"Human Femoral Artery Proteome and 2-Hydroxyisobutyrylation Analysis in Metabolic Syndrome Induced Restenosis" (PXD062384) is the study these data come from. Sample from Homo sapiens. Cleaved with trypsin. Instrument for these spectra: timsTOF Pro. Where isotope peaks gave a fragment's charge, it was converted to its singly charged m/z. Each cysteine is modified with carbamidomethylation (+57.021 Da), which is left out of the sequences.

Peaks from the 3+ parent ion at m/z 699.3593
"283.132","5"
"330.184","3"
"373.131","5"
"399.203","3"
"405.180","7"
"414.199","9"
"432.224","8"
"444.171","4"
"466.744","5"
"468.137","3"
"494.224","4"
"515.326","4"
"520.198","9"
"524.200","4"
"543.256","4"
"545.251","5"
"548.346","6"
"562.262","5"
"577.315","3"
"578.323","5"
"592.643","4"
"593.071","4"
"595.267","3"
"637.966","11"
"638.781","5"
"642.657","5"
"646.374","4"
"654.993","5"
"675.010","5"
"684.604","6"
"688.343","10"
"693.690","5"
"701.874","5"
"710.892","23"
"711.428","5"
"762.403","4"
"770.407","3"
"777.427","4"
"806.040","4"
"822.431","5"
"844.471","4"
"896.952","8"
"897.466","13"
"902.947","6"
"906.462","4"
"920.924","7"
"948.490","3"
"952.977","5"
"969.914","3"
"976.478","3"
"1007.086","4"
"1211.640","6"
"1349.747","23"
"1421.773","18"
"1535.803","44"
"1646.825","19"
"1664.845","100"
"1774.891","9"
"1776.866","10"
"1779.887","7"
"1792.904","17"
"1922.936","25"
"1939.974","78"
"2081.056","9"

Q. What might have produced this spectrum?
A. GVFQEDAPVIHQEMIGGLR, probability 99%

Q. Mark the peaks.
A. internal FQE 405.180, b(4) 432.224, internal QEDA 444.171, y(5) 515.326, b(5)-H2O 543.256, y(10)++ 577.315, y(6) 646.374, prec-NH3+++ 693.690, y(13)-H2O++ 701.874, y(13)++ 710.892, y(16)++ 896.952, b(18)-NH3++ 952.977, y(12) 1349.747, y(14) 1535.803, y(15)-H2O 1646.825, y(15) 1664.845, y(16)-H2O 1774.891, y(16) 1792.904, y(17)-NH3 1922.936, y(17) 1939.974

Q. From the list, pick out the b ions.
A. b4.

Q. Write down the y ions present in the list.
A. y5, y6, y10, y12, y13, y14, y15, y16 and y17.

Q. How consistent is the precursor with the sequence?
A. By calculation the m/z is 699.3580, which means an error of +1.9 ppm.